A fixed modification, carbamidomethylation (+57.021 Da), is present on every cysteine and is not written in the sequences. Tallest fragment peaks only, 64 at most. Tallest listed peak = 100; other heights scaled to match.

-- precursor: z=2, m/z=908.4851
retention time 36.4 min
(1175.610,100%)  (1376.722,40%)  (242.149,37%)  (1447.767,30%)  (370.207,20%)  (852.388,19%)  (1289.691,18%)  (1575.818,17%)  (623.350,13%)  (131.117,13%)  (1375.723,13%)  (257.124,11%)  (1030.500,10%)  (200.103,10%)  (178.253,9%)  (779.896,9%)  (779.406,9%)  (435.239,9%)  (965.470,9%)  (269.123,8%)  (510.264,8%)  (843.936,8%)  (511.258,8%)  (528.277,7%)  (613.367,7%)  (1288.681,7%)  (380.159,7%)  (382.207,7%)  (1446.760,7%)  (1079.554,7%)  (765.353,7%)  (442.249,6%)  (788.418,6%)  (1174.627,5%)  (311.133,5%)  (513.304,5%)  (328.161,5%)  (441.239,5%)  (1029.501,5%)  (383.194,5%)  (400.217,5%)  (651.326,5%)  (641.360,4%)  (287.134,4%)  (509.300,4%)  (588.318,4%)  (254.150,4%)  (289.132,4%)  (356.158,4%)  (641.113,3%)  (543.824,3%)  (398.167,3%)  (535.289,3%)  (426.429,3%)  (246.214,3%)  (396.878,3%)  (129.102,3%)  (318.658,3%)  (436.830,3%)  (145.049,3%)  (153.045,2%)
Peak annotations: y1-H2O+ 129.102, int QA 200.103, b2+ 242.149, int QQ 257.124, int QAS-H2O 269.123, int QAS 287.134, int CK 289.132, int QQA 328.161, b3+ 370.207, int QASL 400.217, y3+ 435.239, b4+ 441.239, b5-H2O+ 510.264, b5-NH3+ 511.258, b5+ 528.277, a6+ 613.367, b6-H2O+ 623.350, b6+ 641.360, y6+ 765.353, y14-NH3++ 779.406, y7+ 852.388, y8+ 965.470, y10+ 1175.610, y11+ 1288.681, y12+ 1375.723, y13+ 1446.760
Candidate peptides:
* LQQASLPLLSNTN(deam)CKK (confidence 65%)
* LQQASLPLLSN(deam)TNCKK (confidence 30%)
Localization is not certain.
Precursor neutral mass: 1814.956 Da

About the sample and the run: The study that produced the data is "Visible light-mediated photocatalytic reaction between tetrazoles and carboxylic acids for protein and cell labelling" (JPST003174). enzyme=trypsin. Fragmentation mode: HCD.